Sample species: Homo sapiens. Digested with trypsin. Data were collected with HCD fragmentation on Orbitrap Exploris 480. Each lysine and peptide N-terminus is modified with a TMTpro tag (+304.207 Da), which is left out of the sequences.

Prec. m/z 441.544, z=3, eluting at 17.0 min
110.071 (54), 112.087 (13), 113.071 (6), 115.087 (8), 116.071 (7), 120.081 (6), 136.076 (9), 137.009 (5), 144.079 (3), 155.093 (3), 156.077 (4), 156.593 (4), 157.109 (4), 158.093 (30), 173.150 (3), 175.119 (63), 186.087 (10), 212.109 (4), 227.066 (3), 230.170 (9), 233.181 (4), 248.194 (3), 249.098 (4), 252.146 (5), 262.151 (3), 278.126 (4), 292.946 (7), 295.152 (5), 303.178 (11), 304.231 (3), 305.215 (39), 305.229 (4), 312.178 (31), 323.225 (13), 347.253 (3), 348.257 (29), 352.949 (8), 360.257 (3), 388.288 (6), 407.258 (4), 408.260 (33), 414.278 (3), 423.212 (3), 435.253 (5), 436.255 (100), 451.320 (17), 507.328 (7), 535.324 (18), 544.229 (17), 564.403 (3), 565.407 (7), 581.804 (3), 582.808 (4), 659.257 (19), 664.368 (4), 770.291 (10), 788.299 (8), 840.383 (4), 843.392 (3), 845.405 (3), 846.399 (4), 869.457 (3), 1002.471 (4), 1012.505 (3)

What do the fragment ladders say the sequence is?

A neutral mass of 1321.610 Da follows from the precursor at m/z 441.544 with charge 3+.

y ladder (C-terminus first), start = water + proton (19.018):
y1 175.119: +156.101 = R
y2 312.178: +137.059 = H
y4 544.229: +232.051 = perhaps C + E (order unknown)
y5 659.257: +115.028 = D
y6 788.299: +129.042 = E
What is left from the last y ion to MH+: 534.32 = perhaps M + V, after taking off the terminal +304.21 (order unknown)

b series, N-terminal end first, starting from the mass of a proton (1.007):
b1 436.255: +435.248 = M with the terminal +304.21
b2 535.324: +99.069 = V
b3 664.368: +129.044 = E

Partial sequence: MVED[232.051]HR.

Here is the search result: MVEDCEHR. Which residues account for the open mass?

The gap of 232.051 is CE, calculated 232.052.
Total: 1321.608 Da calculated, 1321.610 Da from the precursor.

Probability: 99%
Interpreted peaks:
imm(H): 110.071
imm(R-NH3): 112.087
y(2)++: 156.593
y(1)-H2O: 157.109
y(1)-NH3: 158.093
y(1): 175.119
y(3)-H2O++: 212.109
y(2)-NH3: 295.152
intact tag: 305.215
y(2): 312.178
a(1): 408.260
y(3)-H2O: 423.212
b(1): 436.255
a(2): 507.328
b(2): 535.324
y(4): 544.229
y(5): 659.257
b(3): 664.368
y(6)-H2O: 770.291
y(6): 788.299